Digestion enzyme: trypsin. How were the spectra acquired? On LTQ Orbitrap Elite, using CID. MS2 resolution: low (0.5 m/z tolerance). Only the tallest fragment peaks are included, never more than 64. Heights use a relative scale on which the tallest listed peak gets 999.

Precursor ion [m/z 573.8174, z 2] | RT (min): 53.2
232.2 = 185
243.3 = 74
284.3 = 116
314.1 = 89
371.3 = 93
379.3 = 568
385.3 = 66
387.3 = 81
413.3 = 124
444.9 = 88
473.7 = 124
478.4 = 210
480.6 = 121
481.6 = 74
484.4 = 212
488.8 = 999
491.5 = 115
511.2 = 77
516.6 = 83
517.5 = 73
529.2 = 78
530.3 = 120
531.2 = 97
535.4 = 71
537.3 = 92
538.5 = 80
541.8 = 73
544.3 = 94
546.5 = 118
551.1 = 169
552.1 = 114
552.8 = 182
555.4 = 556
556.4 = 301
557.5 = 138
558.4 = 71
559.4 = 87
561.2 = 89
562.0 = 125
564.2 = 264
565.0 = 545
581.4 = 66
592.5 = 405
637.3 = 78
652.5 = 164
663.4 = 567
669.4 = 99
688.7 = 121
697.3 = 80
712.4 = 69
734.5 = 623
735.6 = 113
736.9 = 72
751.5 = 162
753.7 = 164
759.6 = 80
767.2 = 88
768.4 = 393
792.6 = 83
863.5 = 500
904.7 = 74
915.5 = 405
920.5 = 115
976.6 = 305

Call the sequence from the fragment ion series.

The precursor ion at m/z 573.8174 carries charge 2+, so its neutral mass is 1145.620 Da.

Stepping through the y ions from the C-terminus, beginning from water plus a proton (19.018):
y2 232.2: +213.2 = maybe G + R, or N + V; order not shown
y3 379.3: +147.1 = F
y4 478.4: +99.1 = V
y5 592.5: +114.1 = N
y6 663.4: +70.9 = A
y7 734.5: +71.1 = A
y8 863.5: +129.0 = E
y9 976.6: +113.1 = L/I
From the last y ion up to MH+: 170.0 = maybe A + V, or G + L/I; order not shown

Beginning at a proton (1.007), read the b ions from the N-terminus:
b(n) 284.3: +283.3 = maybe P + W; order not shown
b(n) 413.3: +129.0 = E
b(n) 484.4: +71.1 = A
b(n) 555.4: +71.0 = A
b(n) 669.4: +114.0 = N
b(n) 768.4: +99.0 = V
b(n) 915.5: +147.1 = F
Gap between the last b ion and the whole peptide (MH+, less water): 213.1 = maybe G + R, or N + V; order not shown

Together the steps give [170.0 Da]LEAANVF[213.2 Da], with each open stretch written as its mass. L = Leu or Ile.

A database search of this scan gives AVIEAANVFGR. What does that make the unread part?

AV weighs 170.106, for the gap of 170.0.
GR weighs 213.123, for the gap of 213.2.
Whole peptide: calculated 1145.619 Da, measured 1145.620.

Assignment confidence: 0.99
Assignments: {"232.2": "y2", "379.3": "y3", "478.4": "y4", "592.5": "y5", "663.4": "y6", "734.5": "y7", "863.5": "y8", "976.6": "y9", "488.8": "y9^2", "284.3": "b3", "413.3": "b4", "484.4": "b5", "555.4": "b6", "669.4": "b7", "768.4": "b8", "915.5": "b9", "537.3": "b6-H2O", "652.5": "b7-NH3", "751.5": "b8-NH3", "385.3": "a4", "565.0": "precursor-H2O^2", "735.6": "y7 M+1"}